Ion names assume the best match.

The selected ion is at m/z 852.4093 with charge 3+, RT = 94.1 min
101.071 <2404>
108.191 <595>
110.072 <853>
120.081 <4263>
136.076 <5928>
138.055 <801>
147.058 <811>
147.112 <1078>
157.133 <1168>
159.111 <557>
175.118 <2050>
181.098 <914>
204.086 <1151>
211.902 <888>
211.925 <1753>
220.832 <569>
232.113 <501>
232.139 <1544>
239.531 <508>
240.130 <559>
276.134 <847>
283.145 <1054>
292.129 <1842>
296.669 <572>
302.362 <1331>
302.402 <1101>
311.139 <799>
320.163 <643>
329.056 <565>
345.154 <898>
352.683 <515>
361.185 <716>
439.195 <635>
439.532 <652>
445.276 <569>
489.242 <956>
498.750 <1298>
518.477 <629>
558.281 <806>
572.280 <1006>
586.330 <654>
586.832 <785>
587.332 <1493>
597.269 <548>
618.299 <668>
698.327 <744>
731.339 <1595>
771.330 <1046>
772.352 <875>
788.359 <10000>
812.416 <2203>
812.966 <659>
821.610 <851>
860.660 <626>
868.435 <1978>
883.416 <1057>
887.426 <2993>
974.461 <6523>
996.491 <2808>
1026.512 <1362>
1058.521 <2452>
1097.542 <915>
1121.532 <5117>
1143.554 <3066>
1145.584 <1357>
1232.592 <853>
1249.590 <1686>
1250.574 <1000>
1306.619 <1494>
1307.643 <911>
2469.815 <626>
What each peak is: 101.071 is imm Q, 110.072 is imm H, 120.081 is imm F, 136.076 is imm Y, 157.133 is a2, 175.118 is y1, 181.098 is y3^2, 232.139 is y2, 276.134 is internal QF, 283.145 is internal FY-CO, 292.129 is internal YQ, 311.139 is internal FY, 361.185 is y3, 439.195 is internal QFY, 489.242 is y4, 498.750 is b9^2, 572.280 is b10^2, 597.269 is b5, 698.327 is b6, 731.339 is y6, 771.330 is y7-NH3, 788.359 is y7, 868.435 is b8, 887.426 is y8, 974.461 is y9, 996.491 is b9, 1121.532 is y10, 1143.554 is b10, 1249.590 is y11, 1250.574 is y11 isotope, 1306.619 is b11, 1307.643 is b11 isotope
Possible identities:
- LAC[Propionamide]THTGIQFYQFSVGNQQEGR	0.70

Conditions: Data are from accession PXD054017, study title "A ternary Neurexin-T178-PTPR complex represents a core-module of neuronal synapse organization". Organisms in this study: Mus musculus and Rattus norvegicus. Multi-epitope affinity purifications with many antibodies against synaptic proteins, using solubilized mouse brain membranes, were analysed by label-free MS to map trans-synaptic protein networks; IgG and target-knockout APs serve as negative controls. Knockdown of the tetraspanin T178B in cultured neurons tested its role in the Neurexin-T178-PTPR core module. Recorded for this sample: material: brain membrane fraction; treatment: none (input membranes); method: Q Exactive HF-X, HCD top25. Proteins were subjected to digestion with trypsin. Fragmentation type: HCD.